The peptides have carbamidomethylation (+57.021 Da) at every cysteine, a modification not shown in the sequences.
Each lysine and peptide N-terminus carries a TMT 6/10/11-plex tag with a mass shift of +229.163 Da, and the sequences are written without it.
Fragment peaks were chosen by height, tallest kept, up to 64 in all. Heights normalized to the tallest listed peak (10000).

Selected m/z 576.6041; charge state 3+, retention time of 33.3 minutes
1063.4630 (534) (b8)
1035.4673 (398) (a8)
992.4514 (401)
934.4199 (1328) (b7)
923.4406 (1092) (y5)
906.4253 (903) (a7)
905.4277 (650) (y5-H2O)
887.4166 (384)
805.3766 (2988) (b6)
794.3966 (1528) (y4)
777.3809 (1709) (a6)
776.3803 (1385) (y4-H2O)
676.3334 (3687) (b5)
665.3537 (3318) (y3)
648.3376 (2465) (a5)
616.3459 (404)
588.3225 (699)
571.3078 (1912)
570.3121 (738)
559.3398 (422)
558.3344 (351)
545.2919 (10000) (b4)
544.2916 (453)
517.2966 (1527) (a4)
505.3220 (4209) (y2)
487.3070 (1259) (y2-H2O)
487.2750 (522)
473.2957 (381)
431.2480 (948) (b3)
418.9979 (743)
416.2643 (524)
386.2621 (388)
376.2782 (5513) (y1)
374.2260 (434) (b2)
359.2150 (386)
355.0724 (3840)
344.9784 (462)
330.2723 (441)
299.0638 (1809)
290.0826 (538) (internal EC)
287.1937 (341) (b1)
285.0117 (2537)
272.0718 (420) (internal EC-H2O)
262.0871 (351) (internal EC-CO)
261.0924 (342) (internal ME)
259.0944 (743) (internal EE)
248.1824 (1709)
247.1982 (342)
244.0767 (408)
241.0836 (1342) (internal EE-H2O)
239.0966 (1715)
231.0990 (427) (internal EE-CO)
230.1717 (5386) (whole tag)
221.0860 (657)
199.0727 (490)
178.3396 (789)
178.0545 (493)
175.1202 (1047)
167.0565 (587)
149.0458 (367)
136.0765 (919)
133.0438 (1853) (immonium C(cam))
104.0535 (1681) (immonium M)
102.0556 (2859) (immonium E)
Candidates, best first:
1. GSGNMEEECEK | 0.99
Modifications: only the fixed ones
Chemical formula: C63[13C]8H116N16[15N]2O27S2
Calculated monoisotopic mass: 1726.7908 Da
Precursor mass error: -0.2 ppm
Bonds covered: 10 of 10
Stretches of unproven order: none

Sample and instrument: Organisms in this study: Homo sapiens and Rattus norvegicus. Enzymatic digestion was performed using trypsin. Fragmentation by HCD; spectra measured on Orbitrap Fusion Lumos.